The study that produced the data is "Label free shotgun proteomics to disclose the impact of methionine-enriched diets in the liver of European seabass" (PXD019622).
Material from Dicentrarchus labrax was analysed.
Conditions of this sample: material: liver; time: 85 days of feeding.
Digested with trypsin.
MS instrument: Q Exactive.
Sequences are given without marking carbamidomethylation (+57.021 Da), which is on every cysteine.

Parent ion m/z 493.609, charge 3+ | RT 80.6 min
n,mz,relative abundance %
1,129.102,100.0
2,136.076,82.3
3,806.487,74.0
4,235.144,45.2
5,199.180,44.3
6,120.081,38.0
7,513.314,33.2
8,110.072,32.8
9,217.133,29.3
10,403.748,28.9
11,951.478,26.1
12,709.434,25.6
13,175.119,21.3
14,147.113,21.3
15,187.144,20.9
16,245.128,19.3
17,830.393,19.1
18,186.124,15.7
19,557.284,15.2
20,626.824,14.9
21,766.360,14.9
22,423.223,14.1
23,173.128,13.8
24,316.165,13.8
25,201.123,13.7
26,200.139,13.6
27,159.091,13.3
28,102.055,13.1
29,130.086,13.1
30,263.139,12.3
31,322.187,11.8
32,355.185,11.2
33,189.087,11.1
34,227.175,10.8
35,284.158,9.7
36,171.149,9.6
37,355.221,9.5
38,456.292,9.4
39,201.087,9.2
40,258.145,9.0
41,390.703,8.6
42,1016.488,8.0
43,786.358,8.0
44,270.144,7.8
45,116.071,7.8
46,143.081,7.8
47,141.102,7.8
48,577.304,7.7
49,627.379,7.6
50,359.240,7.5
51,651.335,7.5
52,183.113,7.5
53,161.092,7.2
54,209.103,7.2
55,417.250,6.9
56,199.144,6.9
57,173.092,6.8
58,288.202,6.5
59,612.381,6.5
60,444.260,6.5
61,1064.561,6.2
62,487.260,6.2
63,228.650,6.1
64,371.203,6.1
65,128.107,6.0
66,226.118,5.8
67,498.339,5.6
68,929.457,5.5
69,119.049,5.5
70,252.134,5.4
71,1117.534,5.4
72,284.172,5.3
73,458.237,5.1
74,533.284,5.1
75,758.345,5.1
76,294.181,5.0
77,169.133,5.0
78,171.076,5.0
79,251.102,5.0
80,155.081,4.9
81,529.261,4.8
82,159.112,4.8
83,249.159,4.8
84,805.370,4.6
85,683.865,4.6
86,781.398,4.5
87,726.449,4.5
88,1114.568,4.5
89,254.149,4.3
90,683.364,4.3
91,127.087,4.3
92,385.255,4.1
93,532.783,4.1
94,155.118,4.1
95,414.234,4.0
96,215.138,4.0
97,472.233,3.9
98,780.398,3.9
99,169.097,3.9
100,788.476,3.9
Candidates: {"LLSTIGKDLDFEK": "99%"}
Mods: none
Molecular formula: C67H111N15O22
Explained intensity: 27%
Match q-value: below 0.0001
Observed mass: 1477.805 Da
Ions assigned:
- imm. E, 102.055
- imm. F, 120.081
- y1-H2O, 129.102
- y1-NH3, 130.086
- y1, 147.113
- a2, 199.180
- b2, 227.175
- y2-H2O, 258.145
- y3, 423.223
- y9^2+, 532.783
- y9^2+ 13C, 533.284
- y11^2+, 626.824
- y5, 651.335
- y12^2+, 683.364
- y12^2+ 13C, 683.865
- y6, 766.360
- y8, 951.478
- y9, 1064.561